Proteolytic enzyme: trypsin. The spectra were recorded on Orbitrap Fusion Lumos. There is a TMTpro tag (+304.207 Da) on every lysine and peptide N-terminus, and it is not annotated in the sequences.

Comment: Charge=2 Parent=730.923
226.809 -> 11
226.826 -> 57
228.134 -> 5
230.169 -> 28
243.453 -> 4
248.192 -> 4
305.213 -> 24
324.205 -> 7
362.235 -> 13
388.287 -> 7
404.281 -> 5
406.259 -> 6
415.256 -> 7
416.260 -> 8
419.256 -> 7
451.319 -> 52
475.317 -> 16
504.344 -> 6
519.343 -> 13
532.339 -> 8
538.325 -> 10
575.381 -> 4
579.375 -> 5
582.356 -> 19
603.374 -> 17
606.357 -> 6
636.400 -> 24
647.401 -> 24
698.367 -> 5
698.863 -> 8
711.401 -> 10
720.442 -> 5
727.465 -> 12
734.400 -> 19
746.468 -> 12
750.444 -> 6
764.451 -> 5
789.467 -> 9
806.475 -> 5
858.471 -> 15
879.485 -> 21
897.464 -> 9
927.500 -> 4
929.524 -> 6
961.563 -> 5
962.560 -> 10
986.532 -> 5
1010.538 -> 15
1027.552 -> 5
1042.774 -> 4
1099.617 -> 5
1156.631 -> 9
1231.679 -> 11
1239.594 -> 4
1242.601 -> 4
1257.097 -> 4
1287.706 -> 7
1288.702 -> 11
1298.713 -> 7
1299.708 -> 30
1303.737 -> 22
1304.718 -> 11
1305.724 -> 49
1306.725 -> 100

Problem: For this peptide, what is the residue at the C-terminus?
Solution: K, that is, lysine.

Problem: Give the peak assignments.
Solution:
mz,ion
451.32,y1
582.36,y2
711.40,y3
858.47,y4
986.53,y5
1099.62,y6
362.24,b1
475.32,b2
603.37,b3
750.44,b4
879.49,b5
1010.54,b6
575.38,a3
305.21,tag ion

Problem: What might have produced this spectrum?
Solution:
- GIQFEMK (near certain, 99%)
Probably co-isolated: TLQVTNLADYQGQK (3+), giving b2 519.34, y2 579.38, y3 636.40, b3 647.40, b4 746.47, b6 961.56